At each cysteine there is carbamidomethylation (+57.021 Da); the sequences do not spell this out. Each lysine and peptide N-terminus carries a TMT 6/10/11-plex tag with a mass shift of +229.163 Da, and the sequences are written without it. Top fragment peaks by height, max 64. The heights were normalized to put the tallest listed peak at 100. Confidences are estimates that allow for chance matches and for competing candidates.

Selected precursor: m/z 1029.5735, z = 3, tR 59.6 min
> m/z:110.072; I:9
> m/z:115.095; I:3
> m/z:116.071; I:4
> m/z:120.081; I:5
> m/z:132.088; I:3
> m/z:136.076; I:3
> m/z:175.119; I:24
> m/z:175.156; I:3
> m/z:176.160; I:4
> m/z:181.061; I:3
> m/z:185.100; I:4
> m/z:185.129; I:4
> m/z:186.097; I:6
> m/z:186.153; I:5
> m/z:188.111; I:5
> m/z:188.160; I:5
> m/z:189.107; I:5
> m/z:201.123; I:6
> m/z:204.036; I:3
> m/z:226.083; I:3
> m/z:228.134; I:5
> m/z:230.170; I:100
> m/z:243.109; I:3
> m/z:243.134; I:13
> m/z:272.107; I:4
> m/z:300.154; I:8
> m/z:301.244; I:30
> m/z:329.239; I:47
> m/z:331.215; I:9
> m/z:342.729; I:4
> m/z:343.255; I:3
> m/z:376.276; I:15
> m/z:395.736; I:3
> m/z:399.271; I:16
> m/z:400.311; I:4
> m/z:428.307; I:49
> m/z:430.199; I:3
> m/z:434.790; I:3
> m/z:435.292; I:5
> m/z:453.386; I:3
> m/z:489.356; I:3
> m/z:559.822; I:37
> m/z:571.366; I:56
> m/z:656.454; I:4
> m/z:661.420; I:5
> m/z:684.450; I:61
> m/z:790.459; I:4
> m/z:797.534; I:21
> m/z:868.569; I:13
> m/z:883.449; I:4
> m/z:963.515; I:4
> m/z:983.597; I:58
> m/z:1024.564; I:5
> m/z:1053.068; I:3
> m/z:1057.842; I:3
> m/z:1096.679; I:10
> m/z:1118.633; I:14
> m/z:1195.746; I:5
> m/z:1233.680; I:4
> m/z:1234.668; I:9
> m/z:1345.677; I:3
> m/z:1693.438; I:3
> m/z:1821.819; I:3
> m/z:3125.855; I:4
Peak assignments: 175.119 [y1], 185.129 [int. LA], 201.123 [int. SL], 228.134 [int. VQ], 230.170 [whole tag], 243.109 [int. QN], 243.134 [int. VE[+14.0157]], 300.154 [int. LAD], 301.244 [a1], 329.239 [b1], 331.215 [y3^2], 395.736 [y4^2], 400.311 [a2], 428.307 [b2], 559.822 [y7^2], 571.366 [b3], 656.454 [a4], 661.420 [y3], 684.450 [b4], 790.459 [y4], 797.534 [b5], 868.569 [b6], 983.597 [b7], 1096.679 [b8], 1118.633 [y7], 1195.746 [b9], 1345.677 [y9-NH3]
First choice: VVE[+14.0157]LLADIVQNSSLEDSQIEKER
Match probability: 90%
Modified residues: methylation on E3; Theoretical neutral mass: 3085.6913 Da; Mass error: +2.4 ppm; Source protein: Cytochrome b-c1 complex subunit 1, mitochondrial (Uqcrc1, Q9CZ13); Location: 143-165; Stretches of unproven order: Q10-D16, S17-I19, K21-E22

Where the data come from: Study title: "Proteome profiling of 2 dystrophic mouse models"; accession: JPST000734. Organism of origin: Mus musculus. Conditions of this sample: strain: C57BL/6 background; material: tibialis anterior muscle; health: mixed: healthy and Duchenne muscular dystrophy models; time: 80 weeks of age; multiplexed genotypes: wild type, mdx, mdx52 (3 mice each); fraction: IEF fraction 32. Proteolysis was carried out with trypsin. MS instrument: Q Exactive | fragmentation: HCD.